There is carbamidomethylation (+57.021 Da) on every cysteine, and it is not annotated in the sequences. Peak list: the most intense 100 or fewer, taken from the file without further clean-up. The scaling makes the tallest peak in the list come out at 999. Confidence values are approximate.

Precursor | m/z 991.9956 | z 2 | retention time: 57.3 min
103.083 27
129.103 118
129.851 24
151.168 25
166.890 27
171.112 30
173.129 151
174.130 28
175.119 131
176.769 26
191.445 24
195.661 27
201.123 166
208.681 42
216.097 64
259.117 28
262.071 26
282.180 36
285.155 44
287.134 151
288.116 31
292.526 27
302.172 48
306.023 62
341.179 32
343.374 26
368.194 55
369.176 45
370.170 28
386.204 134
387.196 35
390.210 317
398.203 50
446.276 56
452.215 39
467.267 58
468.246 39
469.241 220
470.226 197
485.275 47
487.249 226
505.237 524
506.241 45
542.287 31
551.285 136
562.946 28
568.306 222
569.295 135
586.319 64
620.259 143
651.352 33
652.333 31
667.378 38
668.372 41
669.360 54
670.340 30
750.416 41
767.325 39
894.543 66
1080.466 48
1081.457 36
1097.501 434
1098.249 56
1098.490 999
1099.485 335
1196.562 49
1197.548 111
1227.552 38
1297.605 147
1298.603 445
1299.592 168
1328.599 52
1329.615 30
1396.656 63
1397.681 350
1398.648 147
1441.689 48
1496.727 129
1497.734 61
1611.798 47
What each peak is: internal AV (171.112) | a2 (173.129) | a2 iso1 (174.130) | y1 (175.119) | b2 (201.123) | internal TN (216.097) | internal NAV (285.155) | internal TNA (287.134) | b3 (302.172) | internal VTNA (386.204) | y3 (390.210) | b4-H2O (398.203) | b5-H2O (469.241) | b5-NH3 (470.226) | b5 (487.249) | y4 (505.237) | y4 iso1 (506.241) | b6-H2O (568.306) | b6-NH3 (569.295) | b6 (586.319) | b7-H2O (667.378) | y9-NH3 (1080.466) | y9 (1097.501) | y10 (1196.562) | y11 (1297.605) | y11 iso1 (1298.603)
Suggested sequence: TVTNAVVTVPAYFNDSQR picked at isotope +1
Assignment confidence: very likely
Competing matches: n/a
Mods: none
Formula: C87H136N24O29
Explained intensity: 49%

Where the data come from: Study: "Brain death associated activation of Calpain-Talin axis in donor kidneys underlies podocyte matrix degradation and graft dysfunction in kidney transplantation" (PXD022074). The sample comes from Homo sapiens. The proteins had been digested by trypsin. Measurements were performed with Q Exactive HF as the instrument.